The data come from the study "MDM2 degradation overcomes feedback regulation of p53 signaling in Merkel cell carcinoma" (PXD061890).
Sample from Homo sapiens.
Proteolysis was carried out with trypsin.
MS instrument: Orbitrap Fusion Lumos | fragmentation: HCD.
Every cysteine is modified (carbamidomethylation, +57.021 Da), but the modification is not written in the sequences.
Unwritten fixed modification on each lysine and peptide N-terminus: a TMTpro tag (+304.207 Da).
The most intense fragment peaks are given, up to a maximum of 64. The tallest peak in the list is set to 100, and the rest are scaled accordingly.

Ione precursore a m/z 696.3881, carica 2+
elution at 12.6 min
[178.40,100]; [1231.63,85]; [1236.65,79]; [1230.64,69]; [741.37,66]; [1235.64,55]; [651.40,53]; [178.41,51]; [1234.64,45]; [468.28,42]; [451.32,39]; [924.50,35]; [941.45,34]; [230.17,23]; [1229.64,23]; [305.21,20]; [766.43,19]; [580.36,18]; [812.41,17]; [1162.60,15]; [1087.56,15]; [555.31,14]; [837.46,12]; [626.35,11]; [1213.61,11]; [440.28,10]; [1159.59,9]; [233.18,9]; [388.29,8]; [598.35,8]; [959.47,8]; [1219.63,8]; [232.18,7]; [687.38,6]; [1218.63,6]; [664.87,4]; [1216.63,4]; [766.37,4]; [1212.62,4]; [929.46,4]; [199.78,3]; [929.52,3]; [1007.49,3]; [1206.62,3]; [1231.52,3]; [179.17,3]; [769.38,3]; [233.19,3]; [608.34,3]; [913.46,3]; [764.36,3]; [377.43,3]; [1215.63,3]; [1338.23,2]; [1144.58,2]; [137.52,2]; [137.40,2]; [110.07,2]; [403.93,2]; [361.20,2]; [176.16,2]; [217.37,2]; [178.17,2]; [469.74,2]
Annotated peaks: 451.32 is y1 +K | 580.36 is y2 +E | 651.40 is y3 +A | 766.43 is y4 +D | 837.46 is y5 +A | 924.50 is y6 +S | 468.28 is b1 +Y | 555.31 is b2 +S | 626.35 is b3 +A | 741.37 is b4 +D | 812.41 is b5 +A | 941.45 is b6 +E | 608.34 is b3-H2O | 440.28 is a1 | 598.35 is a3 | 913.46 is a6 | 687.38 is prec-H2O++ | 305.21 is tag ion
Candidate peptides:
1) YSADAEK	99%
Molecular formula: C49[13C]14H100N10[15N]4O20 | Explained intensity: 37% | Bond coverage: 6 of 6 | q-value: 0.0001 | Observed mass: 1390.762 Da | Order not shown by the fragments: none